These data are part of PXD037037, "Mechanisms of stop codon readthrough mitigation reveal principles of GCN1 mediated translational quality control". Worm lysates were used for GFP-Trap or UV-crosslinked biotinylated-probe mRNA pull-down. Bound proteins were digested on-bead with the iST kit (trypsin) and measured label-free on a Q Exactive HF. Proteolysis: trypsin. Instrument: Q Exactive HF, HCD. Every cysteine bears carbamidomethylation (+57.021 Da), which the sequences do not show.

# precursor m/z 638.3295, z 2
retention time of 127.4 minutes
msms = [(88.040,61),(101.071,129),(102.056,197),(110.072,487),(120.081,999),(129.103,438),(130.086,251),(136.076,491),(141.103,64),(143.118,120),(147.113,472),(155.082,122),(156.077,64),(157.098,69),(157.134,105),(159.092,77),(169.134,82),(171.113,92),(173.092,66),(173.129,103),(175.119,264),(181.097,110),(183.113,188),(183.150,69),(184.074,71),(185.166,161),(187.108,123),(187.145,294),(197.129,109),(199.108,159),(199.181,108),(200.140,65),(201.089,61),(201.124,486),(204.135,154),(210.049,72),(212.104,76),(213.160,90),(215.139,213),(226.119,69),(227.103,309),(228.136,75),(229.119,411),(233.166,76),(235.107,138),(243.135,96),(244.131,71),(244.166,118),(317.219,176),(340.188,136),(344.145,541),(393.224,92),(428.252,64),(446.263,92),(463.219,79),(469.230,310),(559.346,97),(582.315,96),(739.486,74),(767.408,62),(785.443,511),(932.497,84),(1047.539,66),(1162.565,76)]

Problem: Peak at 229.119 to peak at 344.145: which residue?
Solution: The spacing of 115.026 matches aspartate (D), whose residue mass is 115.027.

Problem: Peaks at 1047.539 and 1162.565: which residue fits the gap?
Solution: The gap equals 115.026 and corresponds to aspartate (D), which has a residue mass of 115.027.

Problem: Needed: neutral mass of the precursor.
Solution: With 1.00728 as the proton mass, (m/z − 1.00728) × 2 = 1274.644 Da.

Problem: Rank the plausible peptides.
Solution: IDDFPEIELGK, 99%

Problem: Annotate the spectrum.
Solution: 147.113: y1, 204.135: y2, 317.219: y3, 446.263: y4, 559.346: y5, 785.443: y7, 393.224: y7(2+), 1047.539: y9, 1162.565: y10, 229.119: b2, 344.145: b3, 129.103: y1-H2O, 130.086: y1-NH3, 187.108: y2-NH3, 428.252: y4-H2O, 201.124: a2, 143.118: int LG-CO, 171.113: int LG, 199.108: int PE-CO, 215.139: int EI-CO, 227.103: int PE, 243.135: int EI, 340.188: int PEI, 469.230: int PEIE, 582.315: int PEIEL, 88.040: Imm-D, 102.056: Imm-E, 120.081: Imm-F